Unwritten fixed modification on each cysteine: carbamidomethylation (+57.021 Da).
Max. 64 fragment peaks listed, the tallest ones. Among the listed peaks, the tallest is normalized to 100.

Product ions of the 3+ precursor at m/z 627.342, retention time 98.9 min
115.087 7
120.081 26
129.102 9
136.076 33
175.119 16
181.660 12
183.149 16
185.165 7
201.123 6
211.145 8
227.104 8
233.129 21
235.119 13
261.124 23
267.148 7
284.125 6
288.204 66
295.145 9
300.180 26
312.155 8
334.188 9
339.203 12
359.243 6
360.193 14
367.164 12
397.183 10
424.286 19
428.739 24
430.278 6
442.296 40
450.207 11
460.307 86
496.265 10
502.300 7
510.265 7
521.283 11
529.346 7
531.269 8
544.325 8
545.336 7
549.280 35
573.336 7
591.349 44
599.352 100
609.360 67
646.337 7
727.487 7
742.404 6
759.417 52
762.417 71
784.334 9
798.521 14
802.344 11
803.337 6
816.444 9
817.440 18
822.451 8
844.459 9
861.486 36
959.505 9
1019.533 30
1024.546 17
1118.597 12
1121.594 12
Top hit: NTPHVPIPYVYPVDLR
Estimated confidence: secure
Also possible: -
Mods: none | Calculated monoisotopic mass: 1878.9992 Da | Bond coverage: 11 of 15 | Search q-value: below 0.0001 | Protein match: Phthiocerol/phthiodiolone dimycocerosyl transferase (papA5, P9WIN5) | Protein's organism: Mycobacterium tuberculosis | Precursor neutral mass: 1879.004 Da | Stretches of unproven order: N1-H4, V13-D14
Fragment annotation: 136.076 = Y immonium, 175.119 = y1, 183.149 = internal PI-CO, 211.145 = internal PI, 233.129 = internal PY-CO, 235.119 = internal PH, 261.124 = internal PY, 288.204 = y2, 300.180 = y5++, 312.155 = internal PVD, 334.188 = internal PHV, 360.193 = internal PYV, 428.739 = b8++, 450.207 = b4, 502.300 = y4, 510.265 = b9++, 521.283 = a5, 531.269 = b5-H2O, 544.325 = internal PHVPI, 549.280 = b5, 599.352 = y5, 646.337 = b6, 759.417 = b7, 762.417 = y6, 844.459 = y7-NH3, 861.486 = y7, 1019.533 = b9, 1024.546 = y8, 1118.597 = b10, 1121.594 = y9
Probable co-eluting peptide: WPPASALVSQDEAVAALR, 3+, precursor 627.67. Ions: 359.243 = y3, 430.278 = y4, 529.346 = y5, 822.451 = b8

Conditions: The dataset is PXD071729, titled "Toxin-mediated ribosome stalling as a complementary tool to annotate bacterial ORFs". Species sampled: Mycobacterium tuberculosis H37Rv. Proteins were proteolysed with trypsin. MS instrument: Orbitrap Eclipse.